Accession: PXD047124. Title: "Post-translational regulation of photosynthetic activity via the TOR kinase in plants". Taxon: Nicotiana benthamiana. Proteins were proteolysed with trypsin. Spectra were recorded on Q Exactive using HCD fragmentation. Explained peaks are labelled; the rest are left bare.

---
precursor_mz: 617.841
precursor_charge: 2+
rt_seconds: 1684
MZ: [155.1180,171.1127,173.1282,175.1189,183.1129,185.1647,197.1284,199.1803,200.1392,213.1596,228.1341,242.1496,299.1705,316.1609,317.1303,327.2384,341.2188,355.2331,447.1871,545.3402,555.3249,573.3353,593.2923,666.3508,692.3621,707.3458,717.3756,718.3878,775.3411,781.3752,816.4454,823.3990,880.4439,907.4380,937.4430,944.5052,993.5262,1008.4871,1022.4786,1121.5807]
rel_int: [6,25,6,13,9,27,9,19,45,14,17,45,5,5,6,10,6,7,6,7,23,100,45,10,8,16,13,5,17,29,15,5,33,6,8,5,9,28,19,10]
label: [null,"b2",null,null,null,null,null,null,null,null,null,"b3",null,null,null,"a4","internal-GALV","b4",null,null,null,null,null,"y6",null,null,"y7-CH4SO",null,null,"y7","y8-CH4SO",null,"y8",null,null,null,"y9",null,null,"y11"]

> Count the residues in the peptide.
Residue count: 12.

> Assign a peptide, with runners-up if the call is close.
LGALVDTM[+15.9949]SALK (confident)
Probably mixed in: NIANMVPAYDK (2+, m/z 618.31): 228.1341 b2, 299.1705 b3, 593.2923 y5, 692.3621 y6, 823.3990 y7, 937.4430 y8, 1008.4871 y9